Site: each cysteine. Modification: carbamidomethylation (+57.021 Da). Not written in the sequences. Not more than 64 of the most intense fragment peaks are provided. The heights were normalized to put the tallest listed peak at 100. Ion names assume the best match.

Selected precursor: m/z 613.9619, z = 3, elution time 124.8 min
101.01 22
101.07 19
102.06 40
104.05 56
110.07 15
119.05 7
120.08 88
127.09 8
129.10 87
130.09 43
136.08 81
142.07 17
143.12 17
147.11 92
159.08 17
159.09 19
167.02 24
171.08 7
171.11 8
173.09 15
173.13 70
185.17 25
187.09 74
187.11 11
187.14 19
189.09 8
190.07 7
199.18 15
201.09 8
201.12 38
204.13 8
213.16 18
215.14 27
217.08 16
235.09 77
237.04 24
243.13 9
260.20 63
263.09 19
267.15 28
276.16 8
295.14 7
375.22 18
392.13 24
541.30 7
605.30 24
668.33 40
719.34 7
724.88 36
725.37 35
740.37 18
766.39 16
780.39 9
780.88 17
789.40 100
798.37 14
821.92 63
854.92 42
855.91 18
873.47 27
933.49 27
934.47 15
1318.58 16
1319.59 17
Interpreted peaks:
  101.07 imm(Q)
  102.06 imm(E)
  104.05 imm(M)
  129.10 y1-H2O
  130.09 y1-NH3
  147.11 y1
  235.09 a2
  260.20 y2
  263.09 b2
  375.22 y3
  392.13 b3
  668.33 y11++
  724.88 y12++
  780.39 y13-H2O++
  780.88 y13-NH3++
  789.40 y13++
  854.92 y14++
Best candidate: MMEIMTREVQTN[Deamidated]DLK 50% / MMEIMTREVQ[Deamidated]TNDLK 45%
Precursor neutral mass: 1838.864 Da

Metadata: Origin (species): Homo sapiens. Sample details: material: colorectal tissue, microdissected cells (FFPE); clinical group: normal mucosa. Protein digestion was performed with trypsin. The method of fragmentation was HCD.